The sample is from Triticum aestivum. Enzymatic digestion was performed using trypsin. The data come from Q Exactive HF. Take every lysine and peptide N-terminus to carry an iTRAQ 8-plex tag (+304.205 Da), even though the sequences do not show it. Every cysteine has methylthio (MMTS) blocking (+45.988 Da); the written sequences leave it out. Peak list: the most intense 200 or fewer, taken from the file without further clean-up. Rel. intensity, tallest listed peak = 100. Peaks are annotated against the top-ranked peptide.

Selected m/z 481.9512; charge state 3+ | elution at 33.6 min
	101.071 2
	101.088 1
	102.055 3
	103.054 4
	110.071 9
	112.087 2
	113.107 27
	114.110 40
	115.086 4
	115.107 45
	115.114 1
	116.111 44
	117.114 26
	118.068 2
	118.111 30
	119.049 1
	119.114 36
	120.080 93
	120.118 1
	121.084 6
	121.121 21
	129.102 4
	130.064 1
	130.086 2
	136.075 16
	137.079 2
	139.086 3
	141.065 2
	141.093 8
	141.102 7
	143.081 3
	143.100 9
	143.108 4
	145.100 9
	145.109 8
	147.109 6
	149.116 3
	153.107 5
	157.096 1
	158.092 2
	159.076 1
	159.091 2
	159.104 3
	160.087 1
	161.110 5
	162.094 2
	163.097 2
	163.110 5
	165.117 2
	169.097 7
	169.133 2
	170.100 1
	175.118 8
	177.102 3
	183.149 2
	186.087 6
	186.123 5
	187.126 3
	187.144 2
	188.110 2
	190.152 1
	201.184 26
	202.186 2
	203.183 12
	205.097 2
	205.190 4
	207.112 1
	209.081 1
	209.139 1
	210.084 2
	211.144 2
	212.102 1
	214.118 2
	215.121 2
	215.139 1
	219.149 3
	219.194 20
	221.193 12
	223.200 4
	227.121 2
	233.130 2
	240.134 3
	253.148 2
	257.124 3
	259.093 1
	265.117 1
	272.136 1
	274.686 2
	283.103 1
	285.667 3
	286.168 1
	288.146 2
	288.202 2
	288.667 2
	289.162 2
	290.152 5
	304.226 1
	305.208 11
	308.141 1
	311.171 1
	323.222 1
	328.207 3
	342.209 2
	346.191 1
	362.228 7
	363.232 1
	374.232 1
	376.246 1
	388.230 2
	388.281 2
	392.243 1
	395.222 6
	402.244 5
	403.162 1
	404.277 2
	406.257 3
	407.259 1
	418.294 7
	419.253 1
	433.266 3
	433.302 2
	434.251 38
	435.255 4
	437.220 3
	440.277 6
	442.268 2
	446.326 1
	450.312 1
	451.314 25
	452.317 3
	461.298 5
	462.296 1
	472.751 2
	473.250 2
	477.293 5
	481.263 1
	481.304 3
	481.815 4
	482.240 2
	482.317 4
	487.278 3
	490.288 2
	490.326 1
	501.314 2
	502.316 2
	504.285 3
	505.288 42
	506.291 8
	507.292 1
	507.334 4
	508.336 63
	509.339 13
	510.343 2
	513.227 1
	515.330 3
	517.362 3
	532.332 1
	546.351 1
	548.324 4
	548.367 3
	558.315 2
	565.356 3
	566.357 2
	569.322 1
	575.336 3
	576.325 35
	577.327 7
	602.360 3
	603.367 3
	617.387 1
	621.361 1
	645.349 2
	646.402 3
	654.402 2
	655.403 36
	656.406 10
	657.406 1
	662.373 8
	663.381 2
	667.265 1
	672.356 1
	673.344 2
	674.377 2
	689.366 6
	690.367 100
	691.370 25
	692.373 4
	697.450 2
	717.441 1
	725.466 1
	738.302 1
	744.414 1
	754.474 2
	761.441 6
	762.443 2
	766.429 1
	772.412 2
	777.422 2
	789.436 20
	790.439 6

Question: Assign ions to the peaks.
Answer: 102.06 = imm(E), 113.11 = reporter, 114.11 = reporter, 115.09 = internal AA-CO, 115.11 = reporter, 115.11 = reporter, 116.11 = reporter, 117.11 = reporter, 118.11 = reporter, 119.11 = reporter, 120.12 = reporter, 121.12 = reporter, 143.08 = internal AA, 158.09 = internal AN-CO, 177.10 = internal FG-CO, 186.09 = internal AN, 186.12 = internal NV-CO, 205.10 = internal FG, 214.12 = internal NV, 257.12 = internal AAN, 305.21 = intact tag, 328.21 = y3^2, 406.26 = a1, 407.26 = a1 iso1, 433.30 = y1-H2O, 434.25 = b1, 435.26 = b1 iso1, 451.31 = y1, 452.32 = y1 iso1, 477.29 = a2, 487.28 = b2-H2O, 490.33 = y2-H2O, 505.29 = b2, 506.29 = b2 iso1, 507.29 = b2 iso2, 508.34 = y2, 509.34 = y2 iso1, 510.34 = y2 iso2, 558.32 = b3-H2O, 576.33 = b3, 577.33 = b3 iso1, 655.40 = y3, 656.41 = y3 iso1, 657.41 = y3 iso2, 662.37 = a4, 663.38 = a4 iso1, 672.36 = b4-H2O, 673.34 = b4-NH3, 690.37 = b4, 691.37 = b4 iso1, 692.37 = b4 iso2, 754.47 = y4, 761.44 = a5, 762.44 = a5 iso1, 772.41 = b5-NH3, 789.44 = b5, 790.44 = b5 iso1

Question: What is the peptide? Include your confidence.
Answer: EAANVFGK
Est. probability: 99%

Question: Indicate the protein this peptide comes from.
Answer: Oxygen-evolving enhancer protein 2, chloroplastic (PSBP, Q00434), residues 77 to 84; it is shared, with other genes numbering 4.

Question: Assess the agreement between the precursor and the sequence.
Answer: m/z (calc) = 481.9520; error = -1.7 ppm.

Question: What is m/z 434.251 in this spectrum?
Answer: mz=434.251; ion=b1; description=the first residue (E), charge 1+

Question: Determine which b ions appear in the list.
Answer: b1, b2, b3, b4 and b5.